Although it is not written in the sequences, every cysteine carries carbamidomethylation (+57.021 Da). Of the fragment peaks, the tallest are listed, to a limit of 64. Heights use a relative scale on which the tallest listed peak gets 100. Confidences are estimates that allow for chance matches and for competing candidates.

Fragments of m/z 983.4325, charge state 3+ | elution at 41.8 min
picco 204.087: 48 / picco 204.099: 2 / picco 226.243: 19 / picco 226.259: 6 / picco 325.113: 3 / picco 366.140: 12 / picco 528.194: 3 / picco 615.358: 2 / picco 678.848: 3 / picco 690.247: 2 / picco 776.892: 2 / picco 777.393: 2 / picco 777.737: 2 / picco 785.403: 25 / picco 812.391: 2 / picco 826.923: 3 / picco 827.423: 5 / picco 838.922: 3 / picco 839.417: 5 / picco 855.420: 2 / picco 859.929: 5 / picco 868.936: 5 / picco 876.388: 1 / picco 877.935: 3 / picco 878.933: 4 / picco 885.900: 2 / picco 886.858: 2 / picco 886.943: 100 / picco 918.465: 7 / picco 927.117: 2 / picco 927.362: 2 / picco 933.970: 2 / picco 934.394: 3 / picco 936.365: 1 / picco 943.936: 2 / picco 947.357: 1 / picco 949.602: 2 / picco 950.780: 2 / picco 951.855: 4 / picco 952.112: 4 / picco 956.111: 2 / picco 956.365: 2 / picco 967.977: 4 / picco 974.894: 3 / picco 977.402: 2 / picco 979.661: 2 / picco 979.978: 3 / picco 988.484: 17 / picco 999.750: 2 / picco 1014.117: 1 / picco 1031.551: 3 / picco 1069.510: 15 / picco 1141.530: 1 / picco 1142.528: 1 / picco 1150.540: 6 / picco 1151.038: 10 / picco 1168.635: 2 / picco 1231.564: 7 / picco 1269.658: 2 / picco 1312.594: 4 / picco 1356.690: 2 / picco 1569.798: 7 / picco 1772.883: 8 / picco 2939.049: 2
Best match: N[+1378.4757]VSTHISTDNVNIR
Confidence: 90%
Runners-up: none in contention
Elemental formula: C116H194N24O64
Bond coverage: 5 of 13
Source protein: Glucan endo-1,3-beta-glucosidase 6 (At5g58090, Q93Z08)
Location: 97-110
Organism: Arabidopsis thaliana
Measured neutral mass: 2947.276 Da
Annotation: 886.943 is Y1++; 204.087 is HexNAc; 785.403 is Y0++; 988.484 is Y2++; 366.140 is HexHexNAc; 1772.883 is Y1; 1569.798 is Y0; 1231.564 is Y5++; 918.465 is y8; 528.194 is Hex2HexNAc; 1031.551 is y9; 678.848 is y12++; 1356.690 is y12; 615.358 is y5; 1269.658 is y11

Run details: The biological material was derived from Arabidopsis thaliana. Sample conditions: strain: Col-0; genotype: wild type; material: shoot; treatment: abscisic acid (ABA); dose: 50 µM; time: 90 min; extract: phosphopeptide enrichment (HAMMOC). enzyme=trypsin. Instrument: Q Exactive (fragmentation by HCD).